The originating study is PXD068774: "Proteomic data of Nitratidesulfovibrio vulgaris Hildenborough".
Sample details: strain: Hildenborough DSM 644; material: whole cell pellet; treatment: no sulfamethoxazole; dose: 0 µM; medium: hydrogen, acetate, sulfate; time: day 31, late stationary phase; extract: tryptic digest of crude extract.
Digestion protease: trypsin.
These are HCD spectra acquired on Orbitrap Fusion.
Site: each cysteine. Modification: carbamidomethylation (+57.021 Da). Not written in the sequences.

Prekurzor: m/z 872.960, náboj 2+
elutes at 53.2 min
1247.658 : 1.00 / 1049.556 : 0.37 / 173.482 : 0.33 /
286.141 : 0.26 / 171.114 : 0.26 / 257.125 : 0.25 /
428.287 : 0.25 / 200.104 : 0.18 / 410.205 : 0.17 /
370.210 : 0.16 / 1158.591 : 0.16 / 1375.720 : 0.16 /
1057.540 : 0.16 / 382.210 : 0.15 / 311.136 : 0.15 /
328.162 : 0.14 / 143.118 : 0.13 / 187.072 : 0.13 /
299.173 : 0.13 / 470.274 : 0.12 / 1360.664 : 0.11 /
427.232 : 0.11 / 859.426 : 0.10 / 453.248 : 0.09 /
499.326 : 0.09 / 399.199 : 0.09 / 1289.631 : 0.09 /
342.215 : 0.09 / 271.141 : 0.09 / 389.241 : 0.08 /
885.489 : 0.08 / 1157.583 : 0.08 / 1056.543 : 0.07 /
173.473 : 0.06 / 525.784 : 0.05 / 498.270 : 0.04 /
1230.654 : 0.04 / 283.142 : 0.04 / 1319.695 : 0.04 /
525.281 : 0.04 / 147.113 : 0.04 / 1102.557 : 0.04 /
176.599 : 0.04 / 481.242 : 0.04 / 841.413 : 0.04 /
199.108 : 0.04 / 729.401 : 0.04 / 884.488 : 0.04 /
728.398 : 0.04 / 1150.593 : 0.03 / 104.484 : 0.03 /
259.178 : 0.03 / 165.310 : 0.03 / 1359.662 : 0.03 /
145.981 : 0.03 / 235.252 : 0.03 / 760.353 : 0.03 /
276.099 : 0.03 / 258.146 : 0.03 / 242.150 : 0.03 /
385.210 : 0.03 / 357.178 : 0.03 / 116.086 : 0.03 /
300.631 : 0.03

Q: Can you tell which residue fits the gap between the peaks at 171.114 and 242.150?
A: The two peaks differ by 71.036; this matches alanine (A), residue mass 71.037.

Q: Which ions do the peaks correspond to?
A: a2 143.118; y1 147.113; b2 171.114; b3 242.150; AQG internal 257.125; y2-H2O 258.146; VAQ internal 299.173; AQGA internal 328.162; a4 342.215; b4 370.210; y3 389.241; b5-NH3 410.205; b5 427.232; a6 470.274; b6-NH3 481.242; b6 498.270; y9++ 525.281; y9++ isotope 525.784; y9 1049.556; y11 1247.658; y13 1375.720

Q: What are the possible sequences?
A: AVAQGAPTPESTFVLEK (very strong, 99%)